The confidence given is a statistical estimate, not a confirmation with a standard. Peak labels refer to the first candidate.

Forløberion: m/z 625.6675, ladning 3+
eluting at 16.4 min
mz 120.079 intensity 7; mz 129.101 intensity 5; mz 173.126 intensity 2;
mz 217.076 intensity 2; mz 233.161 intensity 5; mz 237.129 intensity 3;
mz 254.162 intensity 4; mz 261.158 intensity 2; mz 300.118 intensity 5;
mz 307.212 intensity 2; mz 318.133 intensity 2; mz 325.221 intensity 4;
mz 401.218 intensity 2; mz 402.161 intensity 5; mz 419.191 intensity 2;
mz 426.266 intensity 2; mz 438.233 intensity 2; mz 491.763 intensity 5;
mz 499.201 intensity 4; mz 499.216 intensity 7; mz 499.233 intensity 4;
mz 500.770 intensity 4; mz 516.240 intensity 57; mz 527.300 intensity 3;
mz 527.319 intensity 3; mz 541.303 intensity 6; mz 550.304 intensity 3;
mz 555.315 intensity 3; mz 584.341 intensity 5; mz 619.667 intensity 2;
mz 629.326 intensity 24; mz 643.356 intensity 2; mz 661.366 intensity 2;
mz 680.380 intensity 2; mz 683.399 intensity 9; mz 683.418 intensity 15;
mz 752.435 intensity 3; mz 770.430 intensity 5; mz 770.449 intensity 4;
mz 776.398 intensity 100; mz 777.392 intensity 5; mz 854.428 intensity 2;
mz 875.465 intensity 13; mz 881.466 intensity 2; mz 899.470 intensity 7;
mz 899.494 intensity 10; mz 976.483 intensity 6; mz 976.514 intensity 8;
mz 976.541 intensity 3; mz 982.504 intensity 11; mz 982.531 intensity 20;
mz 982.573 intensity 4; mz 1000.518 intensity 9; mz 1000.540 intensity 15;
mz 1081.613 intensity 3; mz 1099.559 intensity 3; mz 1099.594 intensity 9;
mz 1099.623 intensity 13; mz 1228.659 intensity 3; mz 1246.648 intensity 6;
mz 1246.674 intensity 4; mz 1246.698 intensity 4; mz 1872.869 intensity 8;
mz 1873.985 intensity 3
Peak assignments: immonium F at 120.079; int(FL-CO) at 233.161; int(PR) at 254.162; int(FL) at 261.158; int(SET-H2O) at 300.118; b3-H2O at 307.212; int(SET) at 318.133; b3 at 325.221; y3-NH3 at 402.161; y3 at 419.191; b4 at 426.266; y7^2 at 438.233; b10-H2O^2 at 491.763; y4-NH3 at 499.216; b10^2 at 500.770; y4 at 516.240; b5 at 527.319; b11-H2O^2 at 541.303; b11^2 at 550.304; int(PVTTGV) at 555.315; b6 at 584.341; parent-H2O^3 at 619.667; y5 at 629.326; b13^2 at 680.380; b7 at 683.418; b8-H2O at 752.435; b8 at 770.449; y6 at 776.398; y6 iso1 at 777.392; y7 at 875.465; b9-H2O at 881.466; b9 at 899.494; y8 at 976.514; b10-H2O at 982.531; b10 at 1000.540; b11-H2O at 1081.613; b11 at 1099.594; b12-H2O at 1228.659; b12 at 1246.674
Sequences that fit:
1. KPVTTGVSETVFLPRED	0.99
Share of listed intensity explained: 75%
Bond coverage: 12 of 16
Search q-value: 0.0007
Source protein: HLA class II histocompatibility antigen, DR alpha chain (HLA-DRA, P01903)

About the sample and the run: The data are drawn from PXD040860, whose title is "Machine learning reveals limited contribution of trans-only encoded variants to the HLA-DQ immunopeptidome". The sample was obtained from Homo sapiens. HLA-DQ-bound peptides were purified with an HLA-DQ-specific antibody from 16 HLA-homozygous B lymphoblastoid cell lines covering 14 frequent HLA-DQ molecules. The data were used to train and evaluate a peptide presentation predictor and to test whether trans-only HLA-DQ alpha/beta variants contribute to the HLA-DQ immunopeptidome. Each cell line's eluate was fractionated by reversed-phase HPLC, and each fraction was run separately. The experiment did not involve protease digestion of the sample. Mass spectrometer: TripleTOF 5600.